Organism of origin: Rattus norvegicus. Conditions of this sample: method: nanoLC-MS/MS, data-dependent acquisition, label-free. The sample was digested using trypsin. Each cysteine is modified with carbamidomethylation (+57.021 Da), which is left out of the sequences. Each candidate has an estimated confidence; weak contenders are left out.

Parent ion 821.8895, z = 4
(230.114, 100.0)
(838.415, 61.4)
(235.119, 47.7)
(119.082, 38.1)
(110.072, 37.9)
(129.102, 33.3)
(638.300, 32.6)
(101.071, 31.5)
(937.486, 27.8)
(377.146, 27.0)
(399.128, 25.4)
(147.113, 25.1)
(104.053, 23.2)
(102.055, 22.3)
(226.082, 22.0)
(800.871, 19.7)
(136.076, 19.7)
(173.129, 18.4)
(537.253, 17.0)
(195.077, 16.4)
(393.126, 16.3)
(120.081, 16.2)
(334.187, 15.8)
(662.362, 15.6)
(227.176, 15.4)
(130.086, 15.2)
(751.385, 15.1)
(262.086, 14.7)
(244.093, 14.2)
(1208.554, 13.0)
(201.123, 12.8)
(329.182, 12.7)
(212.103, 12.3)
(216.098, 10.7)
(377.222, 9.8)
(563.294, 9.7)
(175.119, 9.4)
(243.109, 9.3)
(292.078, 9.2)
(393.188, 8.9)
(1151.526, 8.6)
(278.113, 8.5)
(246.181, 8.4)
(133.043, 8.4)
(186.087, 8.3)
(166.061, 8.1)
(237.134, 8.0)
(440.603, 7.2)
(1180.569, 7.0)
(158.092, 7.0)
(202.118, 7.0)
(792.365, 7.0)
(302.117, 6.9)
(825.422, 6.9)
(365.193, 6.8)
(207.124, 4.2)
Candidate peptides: {"TQVPHVYTM(ox)SPTKEEMTQNEVSITCMVK": "60%", "TQVPHVYTMSPTKEEM(ox)TQNEVSITCMVK": "40%"}
Localization is not certain.
Neutral mass: 3283.529 Da
Peak identities (first sequence): 147.113 = y1, 246.181 = y2, 377.222 = y3, 537.253 = y4, 638.300 = y5, 751.385 = y6, 838.415 = y7, 937.486 = y8, 1180.569 = y10, 230.114 = b2, 329.182 = b3, 563.294 = b5, 662.362 = b6, 825.422 = b7, 129.102 = y1-H2O, 130.086 = y1-NH3, 212.103 = b2-H2O, 202.118 = a2, 173.129 = int(SI-CO), 201.123 = int(SI), 207.124 = int(PH-CO), 216.098 = int(NE-CO), 226.082 = int(NE-H2O), 235.119 = int(PH), 237.134 = int(HV), 243.109 = int(QN), 244.093 = int(NE), 262.086 = int(TC), 292.078 = int(CM), 334.187 = int(VPH), 393.126 = int(TCM), 101.071 = imm. Q, 102.055 = imm. E, 104.053 = imm. M, 110.072 = imm. H, 133.043 = imm. C(cam), 136.076 = imm. Y